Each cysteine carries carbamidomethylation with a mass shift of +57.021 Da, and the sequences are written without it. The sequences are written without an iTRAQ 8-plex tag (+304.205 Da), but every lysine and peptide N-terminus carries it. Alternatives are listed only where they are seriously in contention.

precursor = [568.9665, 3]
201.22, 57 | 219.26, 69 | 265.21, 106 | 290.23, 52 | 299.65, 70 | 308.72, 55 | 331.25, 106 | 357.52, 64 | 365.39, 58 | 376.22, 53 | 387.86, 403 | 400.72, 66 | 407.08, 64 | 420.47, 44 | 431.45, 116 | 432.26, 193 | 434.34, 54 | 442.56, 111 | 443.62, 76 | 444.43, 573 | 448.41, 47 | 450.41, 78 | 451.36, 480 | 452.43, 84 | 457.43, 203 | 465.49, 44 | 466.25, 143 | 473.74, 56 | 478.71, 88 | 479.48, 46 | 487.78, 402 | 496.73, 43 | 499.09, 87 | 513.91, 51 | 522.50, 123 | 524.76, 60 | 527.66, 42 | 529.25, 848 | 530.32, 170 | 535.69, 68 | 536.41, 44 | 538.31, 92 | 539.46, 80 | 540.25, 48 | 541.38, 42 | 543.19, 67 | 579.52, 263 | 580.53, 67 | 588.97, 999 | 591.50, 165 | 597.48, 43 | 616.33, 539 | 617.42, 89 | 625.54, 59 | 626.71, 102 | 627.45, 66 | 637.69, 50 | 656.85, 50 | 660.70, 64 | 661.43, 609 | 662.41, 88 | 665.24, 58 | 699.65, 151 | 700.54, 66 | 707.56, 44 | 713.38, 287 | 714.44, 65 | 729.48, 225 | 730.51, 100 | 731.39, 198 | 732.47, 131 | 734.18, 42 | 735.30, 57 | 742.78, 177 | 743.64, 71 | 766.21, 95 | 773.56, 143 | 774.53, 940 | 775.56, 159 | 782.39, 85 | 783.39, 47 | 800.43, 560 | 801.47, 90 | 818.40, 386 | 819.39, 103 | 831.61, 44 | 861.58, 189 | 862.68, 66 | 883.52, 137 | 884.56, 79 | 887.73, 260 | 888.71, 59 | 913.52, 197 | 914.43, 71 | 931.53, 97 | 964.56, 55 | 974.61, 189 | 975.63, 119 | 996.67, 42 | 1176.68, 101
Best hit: ENLLLSDSPPCR
Conf.: 0.99
Other candidates: none
Mods: only the fixed ones | Molecular formula: C65[13C]7H121N20[15N]O24S | Monoisotopic mass: 1703.8819 Da | Precursor mass error: -2.5 ppm | Explained intensity: 57% | Bonds covered: 10 of 11 | Source protein: Rho-associated protein kinase 2 (Rock2, Q62868) | Position in protein: 418-429 | Neutral mass: 1703.878 Da | Stretches of unproven order: P10-C11
Identified fragments: 265.21: y4²⁺, 308.72: y5²⁺, 387.86: b4²⁺, 432.26: y3, 434.34: b1, 444.43: b5²⁺, 457.43: y8-H2O²⁺, 466.25: y8²⁺, 487.78: b6²⁺, 529.25: y4, 579.52: y10²⁺, 588.97: b8²⁺, 616.33: y5, 617.42: y5 isotope, 661.43: b3, 662.41: b3 isotope, 713.38: y6-H2O, 714.44: y6-H2O isotope, 731.39: y6, 766.21: b11²⁺, 774.53: b4, 775.56: b4 isotope, 818.40: y7, 819.39: y7 isotope, 887.73: b5, 888.71: b5 isotope, 931.53: y8, 974.61: b6, 975.63: b6 isotope, 1176.68: b8

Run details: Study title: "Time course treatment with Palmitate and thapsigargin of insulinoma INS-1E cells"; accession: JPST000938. Taxonomy: Rattus rattus. Conditions of this sample: material: INS-1E insulinoma cells; strain: INS-1E. Digested with trypsin. Which instrument and fragmentation? LTQ Orbitrap Velos and CID. Fragments were measured at unit resolution, so match them within 0.5 m/z.